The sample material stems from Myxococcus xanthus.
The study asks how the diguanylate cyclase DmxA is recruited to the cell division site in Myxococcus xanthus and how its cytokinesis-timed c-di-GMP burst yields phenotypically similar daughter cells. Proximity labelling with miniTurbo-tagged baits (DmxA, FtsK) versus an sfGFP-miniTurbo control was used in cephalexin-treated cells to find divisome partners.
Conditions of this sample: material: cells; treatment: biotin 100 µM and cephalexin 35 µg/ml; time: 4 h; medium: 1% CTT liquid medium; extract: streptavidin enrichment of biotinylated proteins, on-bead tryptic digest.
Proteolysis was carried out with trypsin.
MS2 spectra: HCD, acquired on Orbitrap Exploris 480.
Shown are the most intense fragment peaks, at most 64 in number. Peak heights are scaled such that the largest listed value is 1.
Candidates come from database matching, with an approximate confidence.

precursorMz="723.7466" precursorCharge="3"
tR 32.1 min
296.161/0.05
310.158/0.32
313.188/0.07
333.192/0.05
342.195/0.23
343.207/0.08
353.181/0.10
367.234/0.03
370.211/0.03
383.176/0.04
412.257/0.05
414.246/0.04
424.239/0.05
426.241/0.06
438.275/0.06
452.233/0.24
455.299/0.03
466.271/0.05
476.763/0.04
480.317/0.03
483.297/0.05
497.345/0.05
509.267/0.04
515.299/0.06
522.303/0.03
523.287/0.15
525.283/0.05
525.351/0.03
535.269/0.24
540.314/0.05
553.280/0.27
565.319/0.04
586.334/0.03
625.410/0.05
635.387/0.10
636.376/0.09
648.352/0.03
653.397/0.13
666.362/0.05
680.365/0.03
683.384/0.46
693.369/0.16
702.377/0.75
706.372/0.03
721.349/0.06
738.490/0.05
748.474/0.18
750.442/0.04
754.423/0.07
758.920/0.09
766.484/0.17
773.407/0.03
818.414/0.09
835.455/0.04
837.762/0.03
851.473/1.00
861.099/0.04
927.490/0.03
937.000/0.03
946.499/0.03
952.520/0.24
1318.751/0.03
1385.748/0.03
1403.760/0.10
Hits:
- QLAGLGLLPK(bio)TPAPATAPAR (confidence 0.90)
Molecular formula: C98H165N27O26S | Monoisotopic mass: 2168.2140 Da | Bonds covered: 14 of 19 | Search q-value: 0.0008 | Source protein: Pyridine nucleotide-disulphide oxidoreductase (MXAN_3962, Q1D5D1) | Protein positions: 153-172 | Species: Myxococcus xanthus | Observed mass: 2168.218 Da | Residues whose order the peaks leave open: Q1-A3, P9-K10, P18-R20
Assignments: 343.207 y3, 414.246 y4, 515.299 y5, 586.334 y6, 683.384 y7, 342.195 y7(2+), 754.423 y8, 851.473 y9, 426.241 y9(2+), 952.520 y10, 476.763 y10(2+), 1403.760 y12, 702.377 y12(2+), 758.920 y13(2+), 313.188 b3, 370.211 b4, 483.297 b5, 540.314 b6, 653.397 b7, 766.484 b8, 1318.751 b11, 666.362 y7-17, 333.192 y7-18(2+), 1385.748 y12-18, 693.369 y12-18(2+), 835.455 y15-17(2+), 296.161 b3-17, 353.181 b4-17, 466.271 b5-17, 522.303 b6-18, 523.287 b6-17, 635.387 b7-18, 636.376 b7-17, 748.474 b8-18, 455.299 a5, 738.490 a8, 424.239 internal PK(bio)-28, 452.233 internal PK(bio), 535.269 internal PK(bio)T-18, 553.280 internal PK(bio)T, 565.319 internal LPK(bio)